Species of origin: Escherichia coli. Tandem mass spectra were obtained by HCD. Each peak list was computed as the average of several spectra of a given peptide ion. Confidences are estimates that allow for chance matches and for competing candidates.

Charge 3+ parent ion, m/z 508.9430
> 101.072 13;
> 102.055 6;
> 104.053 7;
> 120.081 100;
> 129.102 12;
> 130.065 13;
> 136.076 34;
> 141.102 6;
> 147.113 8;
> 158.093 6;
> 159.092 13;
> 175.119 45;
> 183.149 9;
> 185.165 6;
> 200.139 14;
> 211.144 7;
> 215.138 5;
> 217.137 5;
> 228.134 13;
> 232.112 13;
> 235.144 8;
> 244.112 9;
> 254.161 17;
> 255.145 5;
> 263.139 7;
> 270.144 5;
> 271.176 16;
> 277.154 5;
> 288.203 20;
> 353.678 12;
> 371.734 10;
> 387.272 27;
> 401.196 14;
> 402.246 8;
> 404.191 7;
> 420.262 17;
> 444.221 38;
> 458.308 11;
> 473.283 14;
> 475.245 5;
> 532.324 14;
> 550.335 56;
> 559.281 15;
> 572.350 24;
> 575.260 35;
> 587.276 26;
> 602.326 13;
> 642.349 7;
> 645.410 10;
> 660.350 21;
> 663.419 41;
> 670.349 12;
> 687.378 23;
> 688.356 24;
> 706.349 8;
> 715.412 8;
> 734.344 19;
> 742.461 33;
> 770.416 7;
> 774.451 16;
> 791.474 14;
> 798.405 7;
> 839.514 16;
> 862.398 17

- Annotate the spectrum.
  {"175.119": "y1", "288.203": "y2", "387.272": "y3", "550.335": "y4", "663.419": "y5", "791.474": "y6", "254.161": "b2", "401.196": "b3", "587.276": "b4", "734.344": "b5", "862.398": "b6", "158.093": "y1-NH3", "271.176": "y2-NH3", "532.324": "y4-H2O", "774.451": "y6-NH3", "670.349": "b5-CH4SO", "798.405": "b6-CH4SO", "559.281": "a4", "706.349": "a5", "235.144": "int. YV-CO", "263.139": "int. YV", "277.154": "int. LY", "101.072": "imm Q", "104.053": "imm M", "120.081": "imm F", "136.076": "imm Y", "159.092": "imm W"}

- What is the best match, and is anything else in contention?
  RPM[Oxidation]WFQLYVLR
Confidence: near certain
Alternative assignments: nothing close

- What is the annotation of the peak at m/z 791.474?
  At m/z 791.474 the ion is y6, which denotes the last 6 residues (QLYVLR), charge 1+.

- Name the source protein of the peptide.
  L-lactate dehydrogenase (lldD, P33232), residues 122 to 132.